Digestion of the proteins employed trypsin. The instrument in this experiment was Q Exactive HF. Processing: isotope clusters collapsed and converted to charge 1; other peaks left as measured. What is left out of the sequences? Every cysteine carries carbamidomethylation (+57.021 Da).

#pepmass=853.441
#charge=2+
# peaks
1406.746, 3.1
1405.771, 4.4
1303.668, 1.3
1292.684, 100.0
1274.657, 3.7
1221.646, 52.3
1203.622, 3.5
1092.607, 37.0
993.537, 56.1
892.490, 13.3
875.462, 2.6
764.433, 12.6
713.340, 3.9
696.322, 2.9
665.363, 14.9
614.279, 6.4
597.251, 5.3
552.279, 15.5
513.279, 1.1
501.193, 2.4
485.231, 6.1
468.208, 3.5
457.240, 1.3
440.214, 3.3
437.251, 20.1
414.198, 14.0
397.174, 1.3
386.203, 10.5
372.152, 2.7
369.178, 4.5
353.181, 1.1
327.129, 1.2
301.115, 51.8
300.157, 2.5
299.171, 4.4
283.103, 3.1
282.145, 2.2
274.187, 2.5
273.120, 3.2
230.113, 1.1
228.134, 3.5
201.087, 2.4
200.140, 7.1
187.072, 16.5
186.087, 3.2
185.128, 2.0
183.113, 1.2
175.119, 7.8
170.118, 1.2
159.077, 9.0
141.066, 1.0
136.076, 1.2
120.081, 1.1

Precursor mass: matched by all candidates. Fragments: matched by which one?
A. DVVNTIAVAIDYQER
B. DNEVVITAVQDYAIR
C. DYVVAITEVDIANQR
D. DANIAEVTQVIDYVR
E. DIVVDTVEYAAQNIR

D = DANIAEVTQVIDYVR. b and y ion matches: 2 for A, 1 for B, 1 for C, 17 for D and 1 for E.

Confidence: 0.99
Identified fragments:
136.08,immonium Y
159.08,a2
175.12,y1
185.13,internal IA
186.09,internal AN
187.07,b2
200.14,internal NI-CO
201.09,internal AE
228.13,internal NI
230.11,internal TQ
273.12,a3
274.19,y2
282.15,internal AEV-H2O
283.10,b3-H2O
299.17,internal ANI
300.16,internal AEV
301.12,b3
386.20,a4
397.17,b4-NH3
414.20,b4
437.25,y3
457.24,a5
468.21,b5-NH3
485.23,b5
552.28,y4
597.25,b6-NH3
614.28,b6
665.36,y5
696.32,b7-NH3
764.43,y6
875.46,y7-NH3
892.49,y7
993.54,y8
1092.61,y9
1221.65,y10
1292.68,y11
1405.77,y12